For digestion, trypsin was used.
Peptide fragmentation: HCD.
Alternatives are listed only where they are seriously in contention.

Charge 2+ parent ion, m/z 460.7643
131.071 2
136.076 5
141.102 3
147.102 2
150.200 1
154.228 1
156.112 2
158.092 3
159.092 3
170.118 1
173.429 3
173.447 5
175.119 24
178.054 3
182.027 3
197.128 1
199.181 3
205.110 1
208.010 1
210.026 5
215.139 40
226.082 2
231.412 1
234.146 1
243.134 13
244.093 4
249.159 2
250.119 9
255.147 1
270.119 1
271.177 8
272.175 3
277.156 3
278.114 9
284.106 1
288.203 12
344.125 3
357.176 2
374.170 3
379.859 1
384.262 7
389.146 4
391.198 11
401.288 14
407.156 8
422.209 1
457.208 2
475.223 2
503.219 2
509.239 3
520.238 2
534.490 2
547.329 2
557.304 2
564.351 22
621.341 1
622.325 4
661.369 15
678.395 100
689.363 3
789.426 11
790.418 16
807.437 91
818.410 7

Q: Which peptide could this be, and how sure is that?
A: {"IENYLLR": 0.99}

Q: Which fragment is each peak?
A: y5 at 678.395 | y6 at 807.437 | a2 at 215.139 | y1 at 175.119 | y4 at 564.351 | y6-NH3 at 790.418 | y5-NH3 at 661.369 | y3 at 401.288 | b2 at 243.134 | y2 at 288.203 | y6-H2O at 789.426 | int NYL at 391.198 | int NY at 278.114 | int NY-CO at 250.119 | y2-NH3 at 271.177 | int ENY at 407.156 | y3-NH3 at 384.262 | Imm-Y at 136.076 | int ENY-H2O at 389.146 | int EN at 244.093 | y1-NH3 at 158.092 | int YL at 277.156 | b3 at 357.176 | b4 at 520.238 | y4-NH3 at 547.329 | int EN-H2O at 226.082 | b4-NH3 at 503.219 | int YL-CO at 249.159